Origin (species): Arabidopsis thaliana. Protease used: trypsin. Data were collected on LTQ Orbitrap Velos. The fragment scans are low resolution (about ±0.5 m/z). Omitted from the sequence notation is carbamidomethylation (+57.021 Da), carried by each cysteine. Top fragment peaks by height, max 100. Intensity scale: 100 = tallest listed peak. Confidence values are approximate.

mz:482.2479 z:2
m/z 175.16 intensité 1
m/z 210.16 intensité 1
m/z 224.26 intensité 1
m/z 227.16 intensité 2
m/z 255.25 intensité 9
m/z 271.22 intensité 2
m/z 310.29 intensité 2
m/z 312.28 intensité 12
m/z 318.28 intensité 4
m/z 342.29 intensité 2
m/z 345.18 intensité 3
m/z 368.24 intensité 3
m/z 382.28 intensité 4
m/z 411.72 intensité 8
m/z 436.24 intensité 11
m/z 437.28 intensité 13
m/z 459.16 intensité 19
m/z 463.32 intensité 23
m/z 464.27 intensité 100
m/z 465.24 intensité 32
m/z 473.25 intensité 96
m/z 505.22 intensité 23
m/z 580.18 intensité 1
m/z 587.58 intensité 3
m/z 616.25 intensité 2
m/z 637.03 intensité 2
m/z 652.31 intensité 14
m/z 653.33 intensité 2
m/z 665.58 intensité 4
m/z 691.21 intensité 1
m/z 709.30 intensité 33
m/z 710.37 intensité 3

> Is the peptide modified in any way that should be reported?
Yes. Mods: formylation on the N-terminus.

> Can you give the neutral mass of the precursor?
Evaluating 2 × (m/z − 1.00728) gives 962.481 Da.

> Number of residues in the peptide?
Peptide length = 8 residues.

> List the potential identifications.
[+27.9949]-IIGFDNTR (prob. 90%)

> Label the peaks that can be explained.
175.16 = y1; 505.22 = y4; 652.31 = y5; 709.30 = y6; 411.72 = y7^2+; 255.25 = b2; 312.28 = b3; 459.16 = b4; 227.16 = a2; 473.25 = precursor-H2O^2+; 653.33 = y5 M+1; 710.37 = y6 M+1

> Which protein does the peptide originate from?
Ribulose bisphosphate carboxylase small subunit 2B, chloroplastic (RBCS-2B, P10797), residues 156 to 163; the same sequence is also encoded elsewhere (other genes: 5).

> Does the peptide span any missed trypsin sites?
No site was missed.

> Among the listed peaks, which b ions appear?
b2, b3 and b4.

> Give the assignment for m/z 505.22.
m/z 505.22 corresponds to y4, i.e. the last 4 residues (DNTR), charge 1+.